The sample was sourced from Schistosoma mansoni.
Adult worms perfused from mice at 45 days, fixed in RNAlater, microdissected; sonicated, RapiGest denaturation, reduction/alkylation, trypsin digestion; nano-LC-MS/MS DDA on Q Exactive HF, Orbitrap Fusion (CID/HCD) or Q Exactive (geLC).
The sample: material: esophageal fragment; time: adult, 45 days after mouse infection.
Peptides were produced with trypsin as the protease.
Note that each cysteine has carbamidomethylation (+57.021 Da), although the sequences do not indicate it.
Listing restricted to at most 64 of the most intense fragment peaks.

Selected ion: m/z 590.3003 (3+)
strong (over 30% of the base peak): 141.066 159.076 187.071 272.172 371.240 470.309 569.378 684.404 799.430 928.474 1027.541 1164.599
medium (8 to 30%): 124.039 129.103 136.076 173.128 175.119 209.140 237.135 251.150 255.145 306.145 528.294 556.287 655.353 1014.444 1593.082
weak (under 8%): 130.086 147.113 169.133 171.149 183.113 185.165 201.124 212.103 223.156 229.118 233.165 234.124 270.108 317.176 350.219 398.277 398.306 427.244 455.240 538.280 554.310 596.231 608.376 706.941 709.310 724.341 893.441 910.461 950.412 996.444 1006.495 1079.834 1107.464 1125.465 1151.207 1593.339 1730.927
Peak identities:
| m/z | ion |
|---|---|
| 175.119 | y1 +R |
| 272.172 | y2 +P |
| 371.240 | y3 +V |
| 470.309 | y4 +V |
| 569.378 | y5 +V |
| 684.404 | y6 +D |
| 799.430 | y7 +D |
| 928.474 | y8 +E |
| 1027.541 | y9 +V |
| 1164.599 | y10 +H |
| 187.071 | b2 +GE |
| 255.145 | y2-NH3 |
| 910.461 | y8-H2O |
| 270.108 | b3-H2O |
| 724.341 | b7-H2O |
| 159.076 | a2 |
| 201.124 | internal VE-CO |
| 209.140 | internal HV-CO |
| 223.156 | internal IH-CO |
| 229.118 | internal VE |
| 237.135 | internal HV |
| 251.150 | internal IH |
| 306.145 | internal TGF |
| 350.219 | internal IHV |
| 455.240 | internal GFIH |
First choice: GETGFIHVEDDVVVPR [firm, 99%]
Modifications: none | Elemental formula: C78H121N21O26 | Calculated monoisotopic mass: 1767.8792 Da | Mass error: -0.1 ppm | Intensity explained: 72% | Observed mass: 1767.879 Da | Stretches of unproven order: G1-E2, T3-I6